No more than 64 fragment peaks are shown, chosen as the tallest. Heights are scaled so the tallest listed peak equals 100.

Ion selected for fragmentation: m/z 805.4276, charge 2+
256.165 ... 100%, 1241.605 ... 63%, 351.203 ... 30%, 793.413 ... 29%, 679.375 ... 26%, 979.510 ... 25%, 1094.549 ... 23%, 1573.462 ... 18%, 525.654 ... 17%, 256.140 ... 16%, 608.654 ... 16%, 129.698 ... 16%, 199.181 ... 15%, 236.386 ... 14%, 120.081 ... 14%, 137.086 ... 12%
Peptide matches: {"AALIFDSVN[+0.9840]DLVFGK": "75%", "something else": "25%"}
Peak assignments: 351.203 (y_3); 793.413 (y_7); 979.510 (y_9); 1094.549 (y_10); 1241.605 (y_11); 256.165 (b_3); 120.081 (immonium F)

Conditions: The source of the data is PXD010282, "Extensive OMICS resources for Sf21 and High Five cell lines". Organisms in this study: Spodoptera frugiperda and Trichoplusia ni. Sample details: strain: High Five; material: cells; extract: tryptic peptides, high pH reversed-phase prefractionated; method: MaxQuant Andromeda peak list, HCD FTMS. Digested with trypsin. These are deconvoluted peaks, so an ion of higher charge, the precursor included, can appear at its 1+ m/z.